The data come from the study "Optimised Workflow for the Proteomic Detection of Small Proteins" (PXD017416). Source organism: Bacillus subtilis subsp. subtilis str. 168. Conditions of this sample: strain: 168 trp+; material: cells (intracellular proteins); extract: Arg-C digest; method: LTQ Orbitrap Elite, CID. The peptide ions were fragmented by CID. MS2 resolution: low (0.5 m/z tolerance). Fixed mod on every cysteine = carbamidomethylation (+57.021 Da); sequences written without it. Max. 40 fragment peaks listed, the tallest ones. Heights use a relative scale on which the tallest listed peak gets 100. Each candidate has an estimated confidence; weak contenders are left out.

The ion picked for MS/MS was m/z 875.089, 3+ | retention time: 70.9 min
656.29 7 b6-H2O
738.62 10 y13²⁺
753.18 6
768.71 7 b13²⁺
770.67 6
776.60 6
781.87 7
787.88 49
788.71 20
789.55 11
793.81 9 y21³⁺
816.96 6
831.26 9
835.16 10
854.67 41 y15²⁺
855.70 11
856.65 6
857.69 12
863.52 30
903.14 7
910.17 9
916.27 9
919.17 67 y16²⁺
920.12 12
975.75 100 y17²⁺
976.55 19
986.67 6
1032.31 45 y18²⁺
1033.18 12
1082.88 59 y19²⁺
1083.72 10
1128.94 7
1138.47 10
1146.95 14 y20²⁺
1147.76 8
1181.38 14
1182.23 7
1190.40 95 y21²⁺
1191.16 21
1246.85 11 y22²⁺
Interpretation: MLSQTLLEMTEQMIEVAEKGADR (probable)
Modified residues: none; Formula: C109H187N29O39S3; Calculated mass: 2622.2703 Da; Intensity explained: 57%; Bonds covered: 10 of 22